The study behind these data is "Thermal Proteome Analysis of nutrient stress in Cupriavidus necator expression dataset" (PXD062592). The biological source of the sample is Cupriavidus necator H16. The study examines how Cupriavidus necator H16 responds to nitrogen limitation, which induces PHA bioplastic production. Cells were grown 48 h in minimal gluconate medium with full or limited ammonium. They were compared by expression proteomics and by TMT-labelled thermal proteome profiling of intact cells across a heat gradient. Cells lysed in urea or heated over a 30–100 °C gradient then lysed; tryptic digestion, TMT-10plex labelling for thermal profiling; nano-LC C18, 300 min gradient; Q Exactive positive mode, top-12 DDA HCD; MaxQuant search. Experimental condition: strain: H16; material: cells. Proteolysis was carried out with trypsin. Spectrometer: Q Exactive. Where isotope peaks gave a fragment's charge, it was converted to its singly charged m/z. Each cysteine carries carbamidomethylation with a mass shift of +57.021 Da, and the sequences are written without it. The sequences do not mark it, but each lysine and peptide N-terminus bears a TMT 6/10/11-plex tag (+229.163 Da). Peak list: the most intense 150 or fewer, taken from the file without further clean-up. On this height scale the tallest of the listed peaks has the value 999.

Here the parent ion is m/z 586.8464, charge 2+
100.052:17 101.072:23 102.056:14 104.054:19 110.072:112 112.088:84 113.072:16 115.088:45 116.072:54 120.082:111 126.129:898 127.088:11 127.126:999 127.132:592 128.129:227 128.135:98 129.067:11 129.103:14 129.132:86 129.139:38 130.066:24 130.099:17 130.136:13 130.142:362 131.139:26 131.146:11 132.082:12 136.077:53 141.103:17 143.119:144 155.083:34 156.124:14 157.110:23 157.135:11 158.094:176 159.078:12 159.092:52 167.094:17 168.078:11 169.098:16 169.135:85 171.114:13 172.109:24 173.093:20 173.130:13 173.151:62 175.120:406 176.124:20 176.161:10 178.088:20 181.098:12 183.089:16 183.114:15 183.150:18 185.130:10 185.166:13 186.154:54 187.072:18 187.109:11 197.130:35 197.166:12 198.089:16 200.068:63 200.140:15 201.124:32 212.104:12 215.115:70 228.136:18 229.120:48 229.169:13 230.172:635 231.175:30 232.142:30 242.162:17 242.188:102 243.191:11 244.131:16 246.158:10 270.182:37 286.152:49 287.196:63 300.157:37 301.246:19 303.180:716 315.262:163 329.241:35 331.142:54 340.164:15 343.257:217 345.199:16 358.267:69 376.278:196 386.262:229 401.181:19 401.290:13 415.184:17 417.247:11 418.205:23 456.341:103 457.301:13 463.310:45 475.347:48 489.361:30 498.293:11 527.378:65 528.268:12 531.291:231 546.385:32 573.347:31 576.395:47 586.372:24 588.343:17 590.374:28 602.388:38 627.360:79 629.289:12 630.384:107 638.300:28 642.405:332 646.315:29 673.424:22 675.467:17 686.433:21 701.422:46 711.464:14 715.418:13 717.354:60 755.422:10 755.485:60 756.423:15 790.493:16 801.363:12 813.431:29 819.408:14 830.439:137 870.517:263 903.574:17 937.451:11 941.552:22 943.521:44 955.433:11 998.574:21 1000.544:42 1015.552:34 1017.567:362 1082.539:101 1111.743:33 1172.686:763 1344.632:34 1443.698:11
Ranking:
* ILADLDAGR | secure
Modified residues: only the fixed ones
Monoisotopic mass: 1171.6764 Da
Precursor error: +1.6 ppm
Protein: Aspartokinase (lysC, Q0KCA5)
Protein positions: 121-129
Organism: Cupriavidus necator
Neutral mass: 1171.678 Da
Residues the ladder does not order: none
Marked peaks: immonium R-NH3 = 112.088; reporter = 126.129; reporter = 127.126; reporter = 127.132; reporter = 128.129; reporter = 128.135; reporter = 129.132; reporter = 129.139; reporter = 130.136; reporter = 130.142; reporter = 131.139; reporter = 131.146; y1-H2O = 157.110; y1-NH3 = 158.094; y1 = 175.120; y1 iso1 = 176.124; y2-NH3 = 215.115; whole tag = 230.172; whole tag iso1 = 231.175; y2 = 232.142; y3-NH3 = 286.152; internal-LAD = 300.157; y3 = 303.180; a1 = 315.262; b1 = 343.257; y4-NH3 = 401.181; internal-ADLD = 415.184; y4 = 418.205; b2 = 456.341; b3 = 527.378; y5 = 531.291; y6-NH3 = 629.289; b4 = 642.405; y6 = 646.315; y7 = 717.354; b5 = 755.485; y8 = 830.439; b6 = 870.517; b7 = 941.552; b8 = 998.574; prec = 1172.686